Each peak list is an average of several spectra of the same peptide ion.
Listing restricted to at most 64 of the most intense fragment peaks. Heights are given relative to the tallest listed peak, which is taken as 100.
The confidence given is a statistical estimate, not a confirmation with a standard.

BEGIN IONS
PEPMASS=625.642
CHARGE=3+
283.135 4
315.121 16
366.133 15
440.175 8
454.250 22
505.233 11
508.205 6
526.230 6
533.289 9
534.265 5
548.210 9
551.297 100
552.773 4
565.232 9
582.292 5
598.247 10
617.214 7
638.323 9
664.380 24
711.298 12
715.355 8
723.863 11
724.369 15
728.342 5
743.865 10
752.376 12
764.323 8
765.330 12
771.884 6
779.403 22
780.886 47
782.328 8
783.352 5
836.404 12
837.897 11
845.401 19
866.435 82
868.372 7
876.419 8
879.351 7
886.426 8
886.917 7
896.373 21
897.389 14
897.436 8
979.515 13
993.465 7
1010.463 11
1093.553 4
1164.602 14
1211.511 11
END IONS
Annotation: {"454.25": "y4+", "551.30": "y5+", "664.38": "y6+", "779.40": "y7+", "866.44": "y8+", "979.52": "y9+", "1093.55": "y10+", "1164.60": "y11+", "723.86": "y14++", "752.38": "y15++", "780.89": "y16++", "845.40": "y17++", "315.12": "b3+", "711.30": "b8+", "782.33": "b9+", "896.37": "b10+", "1211.51": "b13+", "534.27": "y5-NH3+", "638.32": "y12-NH3++", "715.36": "y14-NH3++", "743.87": "y15-NH3++", "771.88": "y16-H2O++", "836.40": "y17-H2O++", "508.21": "b6-H2O+", "565.23": "b7-H2O+", "764.32": "b9-H2O+", "879.35": "b10-NH3+", "868.37": "a10+", "283.14": "int(PGQ)", "724.37": "y14++ isotope", "897.39": "b10+ isotope"}
Top hit: NAEGGPGQANISDIPAAHR (confidence 99%)
Modified residues: none
Chemical formula: C77H123N27O28
Calculated monoisotopic mass: 1873.9031 Da
Explained intensity: 77%
Residues the ladder does not order: N1-A2, P6-Q8, A16-R19

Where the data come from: Organism(s): Zea mays. Spectra were acquired by CID fragmentation.